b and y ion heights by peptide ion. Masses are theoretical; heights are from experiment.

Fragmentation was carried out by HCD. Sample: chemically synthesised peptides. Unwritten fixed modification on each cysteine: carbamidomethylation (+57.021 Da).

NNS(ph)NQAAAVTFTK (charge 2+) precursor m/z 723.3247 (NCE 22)
147.113 8 y1
229.093 25 b2
248.160 19 y2
395.229 25 y3
396.091 8 b3
496.277 100 y4
510.134 5 b4
595.345 44 y5
638.193 20 b5
666.303 20 y12++
666.382 43 y6
709.230 13 b6
737.419 64 y7
780.267 9 b7
808.456 66 y8
851.304 10 b8
936.515 16 y9
950.373 22 b9
1050.558 27 y10
1217.556 26 y11
1299.536 4 b12

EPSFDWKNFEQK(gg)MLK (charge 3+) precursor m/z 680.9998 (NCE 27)
147.113 32 y1
227.103 3 b2
260.197 14 y2
391.237 14 y3
519.276 9 y7++
576.297 5 y8++
633.375 25 y4
640.345 35 y9++
733.385 64 y10++
761.434 48 y5
790.898 100 y11++
864.432 29 y12++
890.476 34 y6
907.948 67 y13++
956.475 5 y14++
1037.545 9 y7
1151.588 16 y8
1408.617 3 b11

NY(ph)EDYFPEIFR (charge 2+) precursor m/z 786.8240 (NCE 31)
175.119 7 y1
322.187 12 y2
331.187 1 y5++
358.080 36 b2
404.721 1 y6++
435.271 9 y3
487.122 11 b3
564.314 4 y4
602.149 21 b4
661.367 100 y5
765.213 4 b5
808.435 53 y6
912.281 1 b6
971.499 29 y7
1086.526 31 y8
1215.568 35 y9
1458.598 3 y10

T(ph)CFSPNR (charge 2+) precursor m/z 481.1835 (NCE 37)
175.119 15 y1
237.127 2 y4++
289.162 4 y2
386.215 67 y3
390.677 2 y6++
473.247 100 y4
620.315 46 y5
780.346 24 y6

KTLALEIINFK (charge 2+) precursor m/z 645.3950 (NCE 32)
147.113 55 y1
230.150 45 b2
294.181 64 y2
343.234 19 b3
408.224 100 y3
414.271 26 b4
521.308 64 y4
527.355 26 b5
572.342 3 b10++
634.392 52 y5
656.398 23 b6
763.435 68 y6
769.482 35 b7
876.519 77 y7
882.566 23 b8
947.556 84 y8
996.609 16 b9
1060.640 97 y9
1143.677 19 b10
1161.688 84 y10

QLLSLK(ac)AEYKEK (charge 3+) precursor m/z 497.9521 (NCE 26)
147.113 5 y1
242.150 6 b2
276.155 3 y2
284.160 2 y4++
355.234 2 b3
384.200 5 y6++
404.250 3 y3
442.266 2 b4
469.253 30 y7++
525.795 27 y8++
567.314 10 y4
569.311 100 y9++
625.853 60 y10++
673.372 3 b11++
682.395 7 y11++
696.356 12 y5
767.393 31 y6
937.499 11 y7
1050.583 1 y8
1137.615 2 y9

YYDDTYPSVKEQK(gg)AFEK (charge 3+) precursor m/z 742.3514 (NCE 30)
147.113 6 y1
276.155 7 y2
327.134 13 b2
423.224 9 y3
442.161 6 b3
494.261 8 y4
557.188 3 b4
561.301 5 y8++
610.835 2 y9++
654.351 8 y10++
658.235 3 b5
702.878 99 y11++
736.399 6 y5
784.409 27 y12++
834.933 21 y13++
864.457 5 y6
892.447 22 y14++
949.960 100 y15++
993.500 12 y7
1031.492 37 y16++
1121.595 14 y8
1220.663 4 y9
1307.695 4 y10
1404.748 27 y11

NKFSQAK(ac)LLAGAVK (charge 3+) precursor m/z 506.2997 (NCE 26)
147.113 8 y1
243.145 8 b2
246.181 6 y2
279.684 7 y6++
303.156 5 b5++
317.218 3 y3
336.226 4 y7++
338.674 1 b6++
374.240 21 y4
390.214 4 b3
421.279 16 y8++
423.727 29 b7++
445.277 55 y5
456.797 8 y9++
477.246 4 b4
480.269 8 b8++
520.827 3 y10++
536.811 2 b9++
558.361 92 y6
564.343 1 y11++
605.304 12 b5
637.877 4 y12++
671.445 100 y7
676.341 22 b6
701.924 5 y13++
841.551 24 y8
846.447 31 b7
912.588 11 y9
959.531 17 b8

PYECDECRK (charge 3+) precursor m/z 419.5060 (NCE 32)
147.113 73 y1
261.123 50 b2
296.647 15 y4++
303.214 26 y2
390.166 22 b3
434.176 90 y6++
463.245 64 y3
498.697 37 y7++
580.229 67 y8++
592.287 58 y4
707.314 75 y5
867.345 100 y6
996.387 29 y7